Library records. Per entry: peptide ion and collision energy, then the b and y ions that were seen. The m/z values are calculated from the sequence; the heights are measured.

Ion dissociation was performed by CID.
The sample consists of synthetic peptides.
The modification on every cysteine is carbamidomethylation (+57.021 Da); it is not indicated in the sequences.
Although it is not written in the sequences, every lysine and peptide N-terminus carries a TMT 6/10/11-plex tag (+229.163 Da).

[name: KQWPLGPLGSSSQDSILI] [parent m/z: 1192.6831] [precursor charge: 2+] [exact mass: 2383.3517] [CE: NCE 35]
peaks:
587.428:4 = b1
688.388:11 = y6
715.487:9 = b2
718.445:3 = b9^2+
761.961:3 = b10^2+
805.477:4 = b11^2+
848.993:2 = b12^2+
862.452:1 = y8
901.566:27 = b3
913.022:6 = b13^2+
970.536:72 = b14^2+
998.619:3 = b4
1006.505:3 = y10
1014.052:32 = b15^2+
1070.594:53 = b16^2+
1111.703:21 = b5
1119.589:7 = y11
1127.136:100 = b17^2+
1168.724:17 = b6
1216.642:4 = y12
1273.663:8 = y13
1378.861:11 = b8
1386.747:1 = y14
1435.883:5 = b9
1483.800:21 = y15
1522.915:5 = b10
1609.947:3 = b11
1669.880:4 = y16
1696.979:2 = b12
1797.938:1 = y17
1825.037:2 = b13
//

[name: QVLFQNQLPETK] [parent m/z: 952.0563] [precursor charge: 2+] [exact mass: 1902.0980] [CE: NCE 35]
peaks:
358.229:14 = b1
376.276:6 = y1
457.297:19 = b2
477.323:15 = y2
570.381:22 = b3
606.366:3 = y3
667.369:2 = y9^2+
703.419:100 = y4
717.450:17 = b4
816.503:20 = y5
845.508:19 = b5
944.561:4 = y6
959.551:7 = b6
1058.604:17 = y7
1087.610:30 = b7
1186.663:11 = y8
1200.694:51 = b8
1333.731:17 = y9
1426.789:6 = b10
1446.815:12 = y10
1527.837:3 = b11
1545.884:8 = y11
//

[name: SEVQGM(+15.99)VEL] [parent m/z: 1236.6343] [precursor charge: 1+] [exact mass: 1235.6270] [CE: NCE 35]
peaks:
446.245:16 = b2
545.313:26 = b3
673.372:45 = b4
692.328:2 = y6
730.393:24 = b5
791.397:2 = y7
877.429:45 = b6
920.439:2 = y8
976.497:67 = b7
1105.540:100 = b8
//

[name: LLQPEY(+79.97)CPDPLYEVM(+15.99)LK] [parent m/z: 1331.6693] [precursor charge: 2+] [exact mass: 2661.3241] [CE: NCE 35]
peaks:
376.276:3 = y1
456.338:16 = b2
489.360:5 = y2
584.397:56 = b3
636.395:5 = y3
735.464:5 = y4
810.492:9 = b5
864.506:6 = y5
991.448:1 = y13^2+
1027.570:7 = y6
1039.974:6 = y14^2+
1053.522:12 = b6
1104.004:1 = y15^2+
1140.654:2 = y7
1160.546:2 = y16^2+
1213.553:15 = b7
1237.706:90 = y8
1310.605:3 = b8
1352.733:2 = y9
1425.632:100 = b9
1449.786:12 = y10
1609.817:7 = y11
1635.769:7 = b11
1798.832:5 = b12
1852.846:3 = y12
1927.875:6 = b13
1981.889:5 = y13
//

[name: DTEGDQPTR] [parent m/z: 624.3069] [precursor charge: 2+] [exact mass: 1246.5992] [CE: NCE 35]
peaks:
276.167:1 = y2
345.197:6 = b1
373.219:3 = y3
446.245:1 = b2
501.278:63 = y4
575.287:9 = b3
632.309:1 = b4
673.326:6 = y6
747.336:100 = b5
875.394:12 = b6
903.417:6 = y8
1073.495:2 = b8
//

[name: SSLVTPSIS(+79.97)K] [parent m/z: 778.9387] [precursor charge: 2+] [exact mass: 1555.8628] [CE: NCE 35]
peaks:
317.202:5 = b1
376.276:65 = y1
404.234:10 = b2
471.249:5 = y6^2+
517.318:28 = b3
543.274:10 = y2
577.325:4 = y8^2+
616.387:75 = b4
620.841:2 = y9^2+
656.358:9 = y3
717.434:100 = b5
743.390:31 = y4
840.443:42 = y5
901.519:6 = b7
941.491:23 = y6
1014.603:13 = b8
1040.559:13 = y7
1153.643:4 = y8
1181.602:14 = b9
1240.675:1 = y9
//

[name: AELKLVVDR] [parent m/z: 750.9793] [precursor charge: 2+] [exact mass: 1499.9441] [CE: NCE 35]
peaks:
301.207:4 = b1
389.214:2 = y3
430.250:12 = b2
450.800:5 = b4^2+
479.816:9 = y6^2+
488.283:4 = y4
507.342:11 = b5^2+
536.358:13 = y7^2+
543.334:7 = b3
556.876:25 = b6^2+
600.879:5 = y8^2+
601.367:8 = y5
606.410:17 = b7^2+
663.924:100 = b8^2+
900.592:10 = b4
958.625:5 = y6
1013.676:7 = b5
1071.709:11 = y7
1112.744:8 = b6
1200.751:4 = y8
1211.813:5 = b7
1326.840:78 = b8
//

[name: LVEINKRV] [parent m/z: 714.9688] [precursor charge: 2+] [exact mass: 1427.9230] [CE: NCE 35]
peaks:
343.254:42 = b1
429.790:16 = y5^2+
442.323:21 = b2
543.845:16 = y7^2+
571.365:47 = b3
578.379:11 = b6^2+
631.445:11 = y3
656.429:100 = b7^2+
684.449:53 = b4
745.488:16 = y4
798.492:5 = b5
858.572:37 = y5
987.615:37 = y6
1086.683:53 = y7
1155.750:5 = b6
//

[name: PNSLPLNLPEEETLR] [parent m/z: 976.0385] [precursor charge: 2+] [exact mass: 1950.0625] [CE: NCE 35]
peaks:
389.251:5 = y3
441.266:8 = b2
518.293:8 = y4
528.298:30 = b3
641.382:42 = b4
647.336:12 = y5
738.435:3 = b5
776.378:2 = y6
812.931:1 = y14^2+
851.519:7 = b6
873.431:29 = y7
965.562:7 = b7
986.515:6 = y8
1078.646:30 = b8
1100.558:8 = y9
1213.642:3 = y10
1304.741:6 = b10
1310.695:100 = y11
1423.779:8 = y12
1433.784:5 = b11
1510.811:5 = y13
1562.826:3 = b12
1624.854:2 = y14
1663.874:1 = b13
1776.958:4 = b14
//